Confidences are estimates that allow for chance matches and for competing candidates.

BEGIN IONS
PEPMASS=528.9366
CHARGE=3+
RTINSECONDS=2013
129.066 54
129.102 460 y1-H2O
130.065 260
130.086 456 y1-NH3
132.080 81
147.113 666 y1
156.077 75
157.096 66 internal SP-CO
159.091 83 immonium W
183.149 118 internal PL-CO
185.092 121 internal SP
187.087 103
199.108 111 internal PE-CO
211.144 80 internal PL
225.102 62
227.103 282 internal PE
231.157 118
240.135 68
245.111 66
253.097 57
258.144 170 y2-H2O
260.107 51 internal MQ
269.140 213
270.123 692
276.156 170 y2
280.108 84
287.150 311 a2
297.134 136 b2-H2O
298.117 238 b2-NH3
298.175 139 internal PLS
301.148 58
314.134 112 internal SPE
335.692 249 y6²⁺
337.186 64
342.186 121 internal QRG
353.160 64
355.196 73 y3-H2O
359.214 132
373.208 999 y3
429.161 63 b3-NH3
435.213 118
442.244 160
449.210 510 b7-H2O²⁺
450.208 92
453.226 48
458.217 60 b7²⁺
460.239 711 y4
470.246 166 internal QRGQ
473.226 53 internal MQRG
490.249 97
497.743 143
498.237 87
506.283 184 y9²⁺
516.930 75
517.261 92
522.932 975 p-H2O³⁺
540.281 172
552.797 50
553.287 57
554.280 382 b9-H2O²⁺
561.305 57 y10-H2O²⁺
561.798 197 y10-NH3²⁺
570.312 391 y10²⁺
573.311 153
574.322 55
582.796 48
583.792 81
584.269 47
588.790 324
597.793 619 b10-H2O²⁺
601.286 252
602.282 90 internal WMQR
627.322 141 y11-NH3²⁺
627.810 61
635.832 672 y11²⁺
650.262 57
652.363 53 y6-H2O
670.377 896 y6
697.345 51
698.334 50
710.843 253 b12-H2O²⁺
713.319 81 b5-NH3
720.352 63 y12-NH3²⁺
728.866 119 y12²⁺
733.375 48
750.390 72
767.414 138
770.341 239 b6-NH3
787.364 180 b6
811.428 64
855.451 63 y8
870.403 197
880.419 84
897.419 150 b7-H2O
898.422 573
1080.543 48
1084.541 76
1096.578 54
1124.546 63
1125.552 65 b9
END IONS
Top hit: QWMQRGQPLSPEK [very high]
Modified residues: none; Formula: C69H109N21O20S; Precursor error: +0.1 ppm; Explained intensity: 68%; Cleavages seen: 11 of 12; Protein match: Immunoglobulin heavy constant mu (IGHM, P01871); Termini: one end was not made by the enzyme

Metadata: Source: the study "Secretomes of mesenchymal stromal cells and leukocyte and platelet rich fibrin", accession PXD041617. The analysed material came from Homo sapiens. The study compares the secreted proteome of human bone marrow mesenchymal stromal cells with that of leukocyte- and platelet-rich fibrin, an established growth-factor therapy, in the context of wound healing and regeneration. Conditioned media from three donors per group were analysed by label-free quantitative proteomics, with an additional pooled sample per group. Recorded for this sample: material: L-PRF conditioned medium; extract: conditioned medium, 3 kDa ultrafiltration. enzyme=trypsin. The mass spectrometer used was LTQ Orbitrap Elite, with HCD as the fragmentation method.